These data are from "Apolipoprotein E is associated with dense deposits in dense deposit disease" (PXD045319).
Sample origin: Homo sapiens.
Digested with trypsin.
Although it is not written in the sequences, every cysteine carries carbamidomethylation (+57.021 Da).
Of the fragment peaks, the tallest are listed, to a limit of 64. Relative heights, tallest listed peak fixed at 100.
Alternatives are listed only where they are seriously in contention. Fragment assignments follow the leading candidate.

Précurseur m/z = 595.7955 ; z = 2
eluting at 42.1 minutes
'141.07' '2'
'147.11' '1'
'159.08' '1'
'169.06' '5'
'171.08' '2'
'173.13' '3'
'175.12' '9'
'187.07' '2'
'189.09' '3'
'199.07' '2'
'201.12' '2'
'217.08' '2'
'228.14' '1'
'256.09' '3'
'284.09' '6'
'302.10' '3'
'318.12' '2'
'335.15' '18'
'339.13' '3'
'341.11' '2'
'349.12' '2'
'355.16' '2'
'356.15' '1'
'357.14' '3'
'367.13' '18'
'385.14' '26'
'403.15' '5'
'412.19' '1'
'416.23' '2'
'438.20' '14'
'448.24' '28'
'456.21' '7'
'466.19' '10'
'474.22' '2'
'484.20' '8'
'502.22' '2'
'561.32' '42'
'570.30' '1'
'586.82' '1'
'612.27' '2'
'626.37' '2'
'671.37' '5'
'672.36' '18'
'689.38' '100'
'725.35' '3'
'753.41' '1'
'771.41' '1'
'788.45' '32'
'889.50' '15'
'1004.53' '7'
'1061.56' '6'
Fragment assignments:
159.08 a2
169.06 b2-18
173.13 int. TV-28
175.12 y1
187.07 b2
189.09 int. DT-28
199.07 int. DT-18
201.12 int. TV
217.08 int. DT
228.14 int. VQ
284.09 b3-18
302.10 b3
318.12 y2-17
335.15 y2
385.14 b4-18
403.15 b4
448.24 y3
474.22 a5
484.20 b5-18
502.22 b5
561.32 y4
672.36 y5-17
689.38 y5
725.35 b7-18
788.45 y6
889.50 y7
1004.53 y8
1061.56 y9
Possible peptides: {"EGDTVQLLCR": 0.99}
Modifications: only the fixed ones
Elemental formula: C48H83N15O18S
Calculated monoisotopic mass: 1189.5761 Da
Explained intensity: 80%
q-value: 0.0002
Protein match: Basal cell adhesion molecule (BCAM, P50895)
Location: 283-292
Taxon: Homo sapiens
Neutral mass: 1189.576 Da